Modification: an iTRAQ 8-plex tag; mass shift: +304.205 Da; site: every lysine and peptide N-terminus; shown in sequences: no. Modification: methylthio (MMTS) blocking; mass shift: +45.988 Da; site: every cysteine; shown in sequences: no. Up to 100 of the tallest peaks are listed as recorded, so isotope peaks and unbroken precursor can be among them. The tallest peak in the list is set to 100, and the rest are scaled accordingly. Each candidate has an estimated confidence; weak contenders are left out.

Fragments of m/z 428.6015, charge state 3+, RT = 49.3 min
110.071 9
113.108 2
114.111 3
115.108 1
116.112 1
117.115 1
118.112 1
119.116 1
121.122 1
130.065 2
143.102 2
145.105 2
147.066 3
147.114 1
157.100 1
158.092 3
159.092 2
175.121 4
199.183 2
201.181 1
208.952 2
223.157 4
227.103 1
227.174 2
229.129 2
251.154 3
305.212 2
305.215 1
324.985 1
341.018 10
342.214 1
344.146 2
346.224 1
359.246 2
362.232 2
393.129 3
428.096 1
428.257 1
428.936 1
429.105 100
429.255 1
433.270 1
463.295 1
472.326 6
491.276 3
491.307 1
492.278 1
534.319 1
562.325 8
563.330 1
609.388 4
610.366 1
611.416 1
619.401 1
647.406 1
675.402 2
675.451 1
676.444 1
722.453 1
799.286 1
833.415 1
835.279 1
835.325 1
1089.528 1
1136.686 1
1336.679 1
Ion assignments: y1 = 175.121; y3 = 359.246; y4 = 472.326; y5 = 609.388; y6 = 722.453; b2 = 562.325; b3 = 675.402; y1-NH3 = 158.092; y2-NH3 = 229.129; y3-NH3 = 342.214; a1 = 463.295; a3 = 647.406; imm(H) = 110.071; imm(W) = 159.092; cleaved tag = 305.215; reporter = 113.108; reporter = 114.111; reporter = 115.108; reporter = 116.112; reporter = 117.115; reporter = 118.112; reporter = 119.116; reporter = 121.122; b2 M+1 = 563.330
Proposed peptide: WALHILAR
Match confidence: 0.98
Molecular formula: C54[13C]7H98N17[15N]O12; Theoretical neutral mass: 1282.7817 Da; Mass error: +0.8 ppm; Share of listed intensity explained: 26%; Protein match: Importin-7 (IPO7, O95373); Protein positions: 263-270; Organism: Homo sapiens; Precursor neutral mass: 1282.783 Da; Order not fixed by the main ion series: W1-A2, L6-A7

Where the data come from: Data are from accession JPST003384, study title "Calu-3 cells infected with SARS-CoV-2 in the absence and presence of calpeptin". The origin of the sample is Homo sapiens. Experimental condition: strain: Calu-3; material: cells. Proteins were digested with trypsin. Analysis was carried out on TripleTOF 5600.